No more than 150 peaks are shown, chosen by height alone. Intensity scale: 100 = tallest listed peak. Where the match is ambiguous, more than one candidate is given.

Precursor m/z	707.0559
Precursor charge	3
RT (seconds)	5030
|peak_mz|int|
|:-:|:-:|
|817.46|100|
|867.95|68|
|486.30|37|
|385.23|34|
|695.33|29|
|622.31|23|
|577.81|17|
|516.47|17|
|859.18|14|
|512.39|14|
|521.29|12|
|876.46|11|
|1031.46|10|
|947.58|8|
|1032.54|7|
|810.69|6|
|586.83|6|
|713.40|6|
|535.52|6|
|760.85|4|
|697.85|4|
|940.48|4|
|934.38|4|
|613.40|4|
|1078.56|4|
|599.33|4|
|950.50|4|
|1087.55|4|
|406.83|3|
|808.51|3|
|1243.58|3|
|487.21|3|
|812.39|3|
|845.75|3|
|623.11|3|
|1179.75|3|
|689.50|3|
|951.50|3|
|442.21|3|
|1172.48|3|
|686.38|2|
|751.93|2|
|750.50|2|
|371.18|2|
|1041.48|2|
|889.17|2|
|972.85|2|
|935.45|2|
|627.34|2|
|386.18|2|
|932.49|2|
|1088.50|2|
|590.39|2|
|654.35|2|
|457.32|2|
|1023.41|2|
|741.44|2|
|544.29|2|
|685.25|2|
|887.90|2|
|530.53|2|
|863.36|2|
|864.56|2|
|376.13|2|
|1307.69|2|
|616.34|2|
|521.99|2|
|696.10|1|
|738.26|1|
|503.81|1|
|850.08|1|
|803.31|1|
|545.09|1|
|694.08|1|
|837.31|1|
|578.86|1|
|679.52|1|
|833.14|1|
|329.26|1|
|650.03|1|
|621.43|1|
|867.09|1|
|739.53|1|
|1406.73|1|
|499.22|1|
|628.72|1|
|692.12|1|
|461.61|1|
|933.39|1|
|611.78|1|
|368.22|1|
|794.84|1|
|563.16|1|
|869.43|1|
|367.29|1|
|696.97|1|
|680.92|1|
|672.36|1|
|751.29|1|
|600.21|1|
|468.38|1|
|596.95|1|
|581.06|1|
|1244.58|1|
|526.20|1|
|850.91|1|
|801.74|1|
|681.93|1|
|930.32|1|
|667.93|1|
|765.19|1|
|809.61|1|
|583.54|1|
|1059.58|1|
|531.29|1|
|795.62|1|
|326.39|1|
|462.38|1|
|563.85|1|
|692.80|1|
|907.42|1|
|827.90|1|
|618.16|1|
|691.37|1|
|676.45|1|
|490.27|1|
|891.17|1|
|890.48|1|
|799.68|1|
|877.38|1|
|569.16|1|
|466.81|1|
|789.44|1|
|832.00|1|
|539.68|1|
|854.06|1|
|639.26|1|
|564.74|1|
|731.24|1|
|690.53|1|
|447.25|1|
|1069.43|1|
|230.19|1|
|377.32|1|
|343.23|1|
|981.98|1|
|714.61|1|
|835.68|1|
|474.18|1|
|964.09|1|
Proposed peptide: [+229.1629]-VLGQNAQTMAYNITPLR
Assignment confidence: 0.99
Close rivals: none found
Mods: a TMT 6/10/11-plex tag on the N-terminus
Calculated mass: 2118.1458 Da
Mass error: +0.0 ppm
Matched intensity: 64%
Cleavages seen: 11 of 16
Protein: Cold shock domain-containing protein E1 (Csde1, Q91W50)
Termini: one end was not made by the enzyme
Order not shown by the fragments: V1-L2, G3-Q4, N5-A6, P15-R17
Fragment ions: 385.23 (y3), 386.18 (y3 iso1), 442.21 (b2), 486.30 (y4), 487.21 (y4 iso1), 512.39 (b8-H2O++), 521.29 (b8++), 577.81 (b9-H2O++), 586.83 (b9++), 590.39 (y10++), 599.33 (y5), 600.21 (y5 iso1), 613.40 (b10-H2O++), 622.31 (b10++), 627.34 (b4), 713.40 (y6), 751.93 (b12-H2O++), 760.85 (b12++), 808.51 (b13-H2O++), 812.39 (b6), 817.46 (b13++), 859.18 (b14-H2O++), 867.95 (b14++), 876.46 (y7), 877.38 (y7 iso1), 940.48 (b7), 947.58 (y8), 1041.48 (b8), 1078.56 (y9), 1172.48 (b9), 1243.58 (b10), 1244.58 (b10 iso1)

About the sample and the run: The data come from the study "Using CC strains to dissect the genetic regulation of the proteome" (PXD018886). The sample under study is from Mus musculus. Liver proteomes from male and female mice of 58 Collaborative Cross inbred strains were profiled to study genetic and sex regulation of protein abundance and map protein QTLs. Samples were multiplexed in twelve TMT11plex sets with a pooled reference channel, each fractionated before LC-MS/MS. Experimental condition: material: liver; strain: Collaborative Cross inbred strains (mixed); mixed: 10 Collaborative Cross mice of both sexes plus pooled reference channel. Peptides were produced with trypsin as the protease. Instrument: Orbitrap Fusion Lumos, CID. Fragments were measured at unit resolution, so match them within 0.5 m/z.